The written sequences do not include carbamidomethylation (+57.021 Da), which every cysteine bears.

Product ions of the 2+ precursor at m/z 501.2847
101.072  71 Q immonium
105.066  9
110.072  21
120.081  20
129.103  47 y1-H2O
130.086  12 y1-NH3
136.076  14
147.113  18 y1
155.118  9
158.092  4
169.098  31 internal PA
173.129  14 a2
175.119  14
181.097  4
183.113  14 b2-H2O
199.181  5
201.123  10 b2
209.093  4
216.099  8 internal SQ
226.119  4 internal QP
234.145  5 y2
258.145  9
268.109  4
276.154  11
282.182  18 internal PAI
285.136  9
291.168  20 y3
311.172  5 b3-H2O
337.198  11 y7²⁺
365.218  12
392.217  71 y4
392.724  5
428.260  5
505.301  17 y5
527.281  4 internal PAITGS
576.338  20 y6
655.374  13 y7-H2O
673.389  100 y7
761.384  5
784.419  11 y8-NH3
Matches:
- LSQPAITGSK, very strong, 99%
Mods: none | Molecular formula: C43H76N12O15 | Calculated mass: 1000.5553 Da | Mass error: -0.5 ppm | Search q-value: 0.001 | Protein: Carbamoyl phosphate synthase arginine-specific small chain (arg-2, P22572) | Location: 26-35 | Protein's organism: Neurospora crassa | Precursor neutral mass: 1000.555 Da | Cleavage: one end was not made by the enzyme | Order not shown by the fragments: L1-S2

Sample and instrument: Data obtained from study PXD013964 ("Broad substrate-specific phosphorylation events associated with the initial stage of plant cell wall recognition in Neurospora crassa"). Sample species: Neurospora crassa. Conditions of this sample: strain: FGSC 2489; genotype: wild type; medium: Vogel's salts, pre-grown on 2% sucrose; treatment: cellobiose; dose: 0.5%; time: 2 minute. Cleavage enzyme: trypsin. Which instrument? Q Exactive.